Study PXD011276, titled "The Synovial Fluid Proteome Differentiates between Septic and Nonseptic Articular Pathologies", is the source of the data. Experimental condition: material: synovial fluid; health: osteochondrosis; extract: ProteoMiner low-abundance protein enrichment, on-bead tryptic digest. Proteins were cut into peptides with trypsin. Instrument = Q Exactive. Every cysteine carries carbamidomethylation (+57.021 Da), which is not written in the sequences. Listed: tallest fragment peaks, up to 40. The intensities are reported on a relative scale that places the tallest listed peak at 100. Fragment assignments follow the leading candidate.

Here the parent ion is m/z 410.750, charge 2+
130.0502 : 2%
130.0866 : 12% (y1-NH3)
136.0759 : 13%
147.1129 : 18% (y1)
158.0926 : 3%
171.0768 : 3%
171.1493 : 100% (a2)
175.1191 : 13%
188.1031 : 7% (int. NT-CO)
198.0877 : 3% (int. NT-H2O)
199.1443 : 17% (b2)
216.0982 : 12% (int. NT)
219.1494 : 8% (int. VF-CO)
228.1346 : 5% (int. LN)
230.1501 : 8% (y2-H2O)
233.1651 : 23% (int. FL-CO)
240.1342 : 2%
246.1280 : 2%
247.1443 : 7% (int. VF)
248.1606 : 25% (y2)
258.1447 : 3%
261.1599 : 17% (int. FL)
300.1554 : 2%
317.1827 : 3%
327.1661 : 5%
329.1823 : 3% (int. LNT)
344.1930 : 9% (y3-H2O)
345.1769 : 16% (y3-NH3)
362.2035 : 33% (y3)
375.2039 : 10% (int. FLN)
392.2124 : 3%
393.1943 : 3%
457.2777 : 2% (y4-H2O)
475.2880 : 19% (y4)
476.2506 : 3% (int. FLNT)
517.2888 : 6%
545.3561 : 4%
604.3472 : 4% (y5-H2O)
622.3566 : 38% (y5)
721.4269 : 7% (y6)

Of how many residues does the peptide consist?
Residues: 7.

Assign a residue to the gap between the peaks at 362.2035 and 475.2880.
Delta = 113.0845; match: leucine or isoleucine (L/I) (residue mass 113.0841).

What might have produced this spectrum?
VVFLNTK
Probability: 99%
Also possible: none found